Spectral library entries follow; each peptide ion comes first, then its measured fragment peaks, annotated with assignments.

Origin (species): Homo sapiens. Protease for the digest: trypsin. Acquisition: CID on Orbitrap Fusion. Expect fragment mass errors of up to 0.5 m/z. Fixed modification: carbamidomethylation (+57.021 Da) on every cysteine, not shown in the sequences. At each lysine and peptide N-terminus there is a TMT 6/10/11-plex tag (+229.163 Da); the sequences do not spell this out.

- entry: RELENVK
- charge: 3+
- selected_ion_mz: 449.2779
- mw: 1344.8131
    594.64;100%
    596.46;93%
    376.28;87% <y1>
    595.55;74%
    379.32;49% <b4^2+>
    436.42;41% <b5^2+>
    589.42;40% <y3>
    443.37;34% <parent-H2O^3+>
    494.88;31%
    611.42;31% <b3-NH3>
    475.36;28% <y2>
    498.32;23% <b2-NH3>
    428.55;21%
    230.18;21%
    416.43;19% <y5^2+>
    471.88;19% <y6-H2O^2+>
    437.57;18%
    585.95;18%
    427.85;18%
    587.29;16%
    440.06;16%
    365.31;16%
    244.19;15%
    558.94;15%
    597.38;14%
    258.13;14% <b2^2+>
    740.44;14%
    572.39;12% <y3-NH3>
    485.67;11% <b6^2+>
    854.55;10%
    433.70;10%
    377.27;9% <y1 13C>
    444.07;9%
    422.28;9%
    438.36;8%
    590.43;7% <y3 13C>
    431.34;7%
    314.53;7%
    432.41;7%
    831.54;7% <y5>
    193.64;7%
    610.49;6% <b3-H2O>
    387.63;6%
    588.31;6%
    545.61;6%
    486.48;6%
    263.36;6%
    612.38;5% <b3-NH3 13C>
    718.49;5% <y4>
    370.60;5%
    429.34;5%
    380.29;5%
    608.61;5%
    476.48;5% <y2 13C>
    609.42;5%
    419.20;5%
    701.37;5%
    434.40;5%
    871.53;4% <b5>
    258.75;4%
    378.55;4%
    435.54;4%
    546.40;4%
    439.13;4%
//
Match probability: 0.99